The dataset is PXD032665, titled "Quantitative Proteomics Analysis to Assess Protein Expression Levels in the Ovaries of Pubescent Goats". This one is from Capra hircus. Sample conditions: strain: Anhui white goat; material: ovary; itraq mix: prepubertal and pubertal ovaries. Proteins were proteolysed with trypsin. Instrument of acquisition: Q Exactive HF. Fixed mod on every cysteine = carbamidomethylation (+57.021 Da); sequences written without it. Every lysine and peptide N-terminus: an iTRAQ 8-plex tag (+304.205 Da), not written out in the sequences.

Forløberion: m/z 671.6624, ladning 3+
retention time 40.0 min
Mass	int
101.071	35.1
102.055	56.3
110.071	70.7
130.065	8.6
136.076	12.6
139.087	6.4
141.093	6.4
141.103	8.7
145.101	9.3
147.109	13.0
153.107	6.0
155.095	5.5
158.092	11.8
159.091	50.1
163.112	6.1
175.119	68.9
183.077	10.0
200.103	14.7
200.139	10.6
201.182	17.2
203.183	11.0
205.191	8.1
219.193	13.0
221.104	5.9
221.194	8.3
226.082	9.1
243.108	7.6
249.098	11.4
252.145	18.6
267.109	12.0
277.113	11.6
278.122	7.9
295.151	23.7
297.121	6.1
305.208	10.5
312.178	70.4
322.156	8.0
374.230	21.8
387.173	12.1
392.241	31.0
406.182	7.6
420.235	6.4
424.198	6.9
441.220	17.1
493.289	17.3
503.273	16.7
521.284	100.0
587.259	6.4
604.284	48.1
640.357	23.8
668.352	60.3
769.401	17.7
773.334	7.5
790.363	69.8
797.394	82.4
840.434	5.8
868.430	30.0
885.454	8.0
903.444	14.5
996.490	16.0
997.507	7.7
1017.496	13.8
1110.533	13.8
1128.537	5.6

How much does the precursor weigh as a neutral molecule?
The neutral mass is 2011.965 Da, from (m/z − 1.00728) × 3.

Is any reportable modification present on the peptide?
None to report.

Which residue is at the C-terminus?
Residue: arginine (R).

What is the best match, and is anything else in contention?
  SEFEAQNIWYEHR | 99%

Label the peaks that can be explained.
  101.07 immonium Q
  102.06 immonium E
  110.07 immonium H
  136.08 immonium Y
  158.09 y_1-NH3
  159.09 immonium W
  175.12 y_1
  200.10 AQ internal
  243.11 QN internal
  249.10 EH-H2O internal
  267.11 EH internal
  295.15 y_2-NH3
  312.18 y_2
  387.17 y_5-NH3++
  392.24 b_1
  424.20 y_3-NH3
  441.22 y_3
  493.29 a_2
  503.27 b_2-H2O
  521.28 b_2
  587.26 y_4-NH3
  604.28 y_4
  640.36 a_3
  668.35 b_3
  769.40 a_4
  773.33 y_5-NH3
  790.36 y_5
  797.39 b_4
  840.43 a_5
  868.43 b_5
  903.44 y_6
  996.49 b_6
  1017.50 y_7
  1110.53 b_7
  1128.54 y_8-NH3

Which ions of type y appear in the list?
y1, y2, y3, y4, y5, y6 and y7.

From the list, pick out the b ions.
b1, b2, b3, b4, b5, b6 and b7.